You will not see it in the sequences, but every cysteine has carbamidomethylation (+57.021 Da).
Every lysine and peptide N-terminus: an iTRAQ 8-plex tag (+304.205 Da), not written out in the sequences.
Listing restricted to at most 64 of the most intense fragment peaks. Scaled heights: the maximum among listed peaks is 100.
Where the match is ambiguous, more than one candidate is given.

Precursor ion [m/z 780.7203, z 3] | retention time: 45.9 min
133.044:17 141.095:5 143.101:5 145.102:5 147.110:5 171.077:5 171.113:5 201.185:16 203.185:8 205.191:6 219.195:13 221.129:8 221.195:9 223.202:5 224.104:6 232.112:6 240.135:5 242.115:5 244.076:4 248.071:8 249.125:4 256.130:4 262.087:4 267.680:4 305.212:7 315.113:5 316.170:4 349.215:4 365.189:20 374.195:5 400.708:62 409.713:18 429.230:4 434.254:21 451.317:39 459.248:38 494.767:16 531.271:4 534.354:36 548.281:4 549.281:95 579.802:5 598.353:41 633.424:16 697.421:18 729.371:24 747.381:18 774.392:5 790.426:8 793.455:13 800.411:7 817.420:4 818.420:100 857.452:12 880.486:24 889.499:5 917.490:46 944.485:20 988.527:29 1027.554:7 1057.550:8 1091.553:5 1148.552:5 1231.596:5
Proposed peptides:
1. EDPTAVACTFSCVM[Oxidation]K, 0.99
Modifications: oxidation on M14 | Precursor mass error: -1.3 ppm | Matched intensity: 69% | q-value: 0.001 | Protein match: Coatomer subunit gamma-1 (Copg1, Q4AEF8) | Position in protein: 715-729 | Neutral mass: 2339.139 Da
Marked peaks:
* 451.317 = y1 +K
* 598.353 = y2 +M[Oxidation]
* 697.421 = y3 +V
* 349.215 = y3++
* 857.452 = y4 +C
* 429.230 = y4++
* 944.485 = y5 +S
* 1091.553 = y6 +F
* 434.254 = b1 +E
* 549.281 = b2 +D
* 747.381 = b4 +PT
* 818.420 = b5 +A
* 917.490 = b6 +V
* 988.527 = b7 +A
* 1148.552 = b8 +C
* 534.354 = y2-CH4SO
* 633.424 = y3-CH4SO
* 793.455 = y4-CH4SO
* 880.486 = y5-CH4SO
* 1027.554 = y6-CH4SO
* 531.271 = b2-H2O
* 729.371 = b4-H2O
* 800.411 = b5-H2O
* 1231.596 = b9-H2O
* 790.426 = a5
* 889.499 = a6
* 171.113 = internal AV
* 221.129 = internal TF-CO
* 244.076 = internal CT-H2O
* 248.071 = internal SC
* 249.125 = internal TF
* 262.087 = internal CT
* 133.044 = Imm-C(cam)
* 305.212 = cleaved tag

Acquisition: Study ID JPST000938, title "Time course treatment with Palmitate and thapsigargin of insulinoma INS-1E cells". Material from Rattus rattus was analysed. Sample conditions: material: INS-1E insulinoma cells; strain: INS-1E. Peptides were produced with trypsin as the protease. Acquisition details: instrument LTQ Orbitrap Velos, fragmentation HCD.